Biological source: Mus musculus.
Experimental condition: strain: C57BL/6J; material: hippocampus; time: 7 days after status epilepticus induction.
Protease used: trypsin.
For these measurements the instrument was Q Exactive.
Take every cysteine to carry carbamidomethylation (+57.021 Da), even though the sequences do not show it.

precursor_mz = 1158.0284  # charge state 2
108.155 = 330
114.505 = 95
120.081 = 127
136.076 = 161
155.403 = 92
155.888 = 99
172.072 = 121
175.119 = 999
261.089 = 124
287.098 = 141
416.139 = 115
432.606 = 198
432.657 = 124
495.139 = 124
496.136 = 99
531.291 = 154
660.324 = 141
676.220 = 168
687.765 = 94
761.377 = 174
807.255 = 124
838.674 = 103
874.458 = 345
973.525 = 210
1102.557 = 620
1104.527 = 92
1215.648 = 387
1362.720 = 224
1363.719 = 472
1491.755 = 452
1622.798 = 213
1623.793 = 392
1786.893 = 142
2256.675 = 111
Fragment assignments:
175.119: y1 +R
531.291: y4 +QLD
660.324: y5 +E
761.377: y6 +T
874.458: y7 +L
973.525: y8 +V
1102.557: y9 +E
1215.648: y10 +L
1362.720: y11 +F
1491.755: y12 +E
1622.798: y13 +M
172.072: b2 +NG
287.098: b3 +D
416.139: b4 +E
676.220: b6-NH3
807.255: b7-NH3
261.089: int(ME)
120.081: Imm-F
136.076: Imm-Y
1623.793: y13 M+1
Proposed sequence: NGDENYMEFLEVLTEQLDR
Confidence: 0.99
Also possible: none close
Modified residues: none
Calculated mass: 2314.0423 Da
Mass error: -0.0 ppm
Intensity explained: 71%
Bonds covered: 14 of 18
Source protein: Solute carrier family 12 member 5 (Slc12a5, Q91V14)
Order taken from the database: N1-G2, N5-Y6, Q16-D18